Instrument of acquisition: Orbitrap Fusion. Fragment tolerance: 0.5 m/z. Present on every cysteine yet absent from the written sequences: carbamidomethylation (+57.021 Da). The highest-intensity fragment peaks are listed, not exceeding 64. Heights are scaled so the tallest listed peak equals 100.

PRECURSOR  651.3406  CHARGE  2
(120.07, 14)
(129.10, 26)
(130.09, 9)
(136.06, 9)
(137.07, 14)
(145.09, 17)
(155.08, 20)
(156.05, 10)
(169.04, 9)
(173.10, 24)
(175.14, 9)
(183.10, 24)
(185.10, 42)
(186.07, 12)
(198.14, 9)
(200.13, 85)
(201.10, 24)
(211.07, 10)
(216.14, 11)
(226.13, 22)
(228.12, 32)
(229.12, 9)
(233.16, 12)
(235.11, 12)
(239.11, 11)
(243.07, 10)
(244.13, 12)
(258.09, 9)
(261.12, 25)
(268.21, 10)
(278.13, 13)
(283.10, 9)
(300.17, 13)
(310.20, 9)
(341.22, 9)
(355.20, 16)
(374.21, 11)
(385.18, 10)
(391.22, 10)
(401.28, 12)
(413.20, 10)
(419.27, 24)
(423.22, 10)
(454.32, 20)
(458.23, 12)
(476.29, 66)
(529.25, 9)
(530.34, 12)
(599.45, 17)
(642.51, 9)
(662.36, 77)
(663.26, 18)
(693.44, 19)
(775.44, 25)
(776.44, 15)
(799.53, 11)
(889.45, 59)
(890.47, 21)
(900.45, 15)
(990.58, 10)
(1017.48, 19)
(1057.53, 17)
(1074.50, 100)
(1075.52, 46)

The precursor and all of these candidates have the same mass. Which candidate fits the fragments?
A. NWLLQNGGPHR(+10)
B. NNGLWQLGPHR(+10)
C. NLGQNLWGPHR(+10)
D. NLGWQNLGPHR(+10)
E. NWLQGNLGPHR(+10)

C
How many b and y ions match? 4 for A, 4 for B, 10 for C, 7 for D and 4 for E.

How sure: very high, 99%
Fragment assignments:
1074.50 y9
200.13 a2
662.36 y5
476.29 y4
889.45 y7
1075.52 y9 M+1
185.10 y1
228.12 b2
775.44 y6
419.27 y3
890.47 y7 M+1
1017.48 y8
663.26 y5 M+1
1057.53 y9-NH3
776.44 y6 M+1
401.28 y3-H2O
458.23 y4-H2O
211.07 b2-NH3
268.21 b3-NH3
413.20 b4
385.18 a4
642.51 parent-H2O²⁺